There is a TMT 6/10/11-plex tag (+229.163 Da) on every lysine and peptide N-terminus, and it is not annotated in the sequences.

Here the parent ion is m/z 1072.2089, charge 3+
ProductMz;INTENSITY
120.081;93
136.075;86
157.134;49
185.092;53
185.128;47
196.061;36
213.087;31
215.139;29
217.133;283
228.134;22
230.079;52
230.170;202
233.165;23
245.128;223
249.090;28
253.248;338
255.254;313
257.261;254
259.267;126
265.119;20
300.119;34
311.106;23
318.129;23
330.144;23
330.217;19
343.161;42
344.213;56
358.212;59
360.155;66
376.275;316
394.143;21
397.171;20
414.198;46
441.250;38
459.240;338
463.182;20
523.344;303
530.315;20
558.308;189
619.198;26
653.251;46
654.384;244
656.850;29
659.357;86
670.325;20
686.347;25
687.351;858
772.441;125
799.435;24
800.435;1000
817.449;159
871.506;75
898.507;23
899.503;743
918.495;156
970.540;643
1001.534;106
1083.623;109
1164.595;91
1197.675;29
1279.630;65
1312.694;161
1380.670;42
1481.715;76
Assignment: NDVELVAINDPFITTDYM(+15.99)TYMFK (99%)
Molecular formula: C141[13C]8H226N28[15N]2O44S2; Theoretical neutral mass: 3213.6020 Da; Intensity explained: 85%; Cleavages seen: 15 of 22; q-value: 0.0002; Precursor neutral mass: 3213.605 Da; Order not shown by the fragments: P11-M18
Ion assignments:
| m/z | ion |
|---|---|
| 120.081 | imm. F |
| 136.075 | imm. Y |
| 157.134 | internal AI-CO |
| 185.092 | internal DP-CO |
| 185.128 | internal AI |
| 213.087 | internal DP |
| 215.139 | internal IT |
| 217.133 | internal PF-CO |
| 228.134 | internal IN |
| 230.079 | internal ND |
| 230.170 | whole tag |
| 245.128 | internal PF |
| 249.090 | internal M(+15.99)T |
| 265.119 | internal TY |
| 300.119 | internal TTD-H2O |
| 311.106 | internal YM(+15.99) |
| 318.129 | internal TTD |
| 343.161 | internal IND |
| 344.213 | b1 |
| 358.212 | internal PFI |
| 360.155 | internal DPF |
| 376.275 | y1 |
| 414.198 | internal AIND |
| 459.240 | b2 |
| 523.344 | y2 |
| 530.315 | a3 |
| 558.308 | b3 |
| 654.384 | y3 |
| 659.357 | a4 |
| 670.325 | b4-NH3 |
| 687.351 | b4 |
| 772.441 | a5 |
| 799.435 | y4-H2O |
| 800.435 | b5 |
| 817.449 | y4 |
| 871.506 | a6 |
| 899.503 | b6 |
| 918.495 | y5 |
| 970.540 | b7 |
| 1001.534 | y6-CH4SO |
| 1083.623 | b8 |
| 1164.595 | y7-CH4SO |
| 1197.675 | b9 |
| 1279.630 | y8-CH4SO |
| 1312.694 | b10 |
| 1380.670 | y9-CH4SO |
| 1481.715 | y10-CH4SO |

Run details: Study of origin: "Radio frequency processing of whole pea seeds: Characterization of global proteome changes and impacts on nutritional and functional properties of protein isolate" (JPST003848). Material from Lathyrus oleraceus subsp. oleraceus was analysed. Recorded for this sample: material: seed protein isolate. Proteins were cut into peptides with trypsin. Acquired on Q Exactive.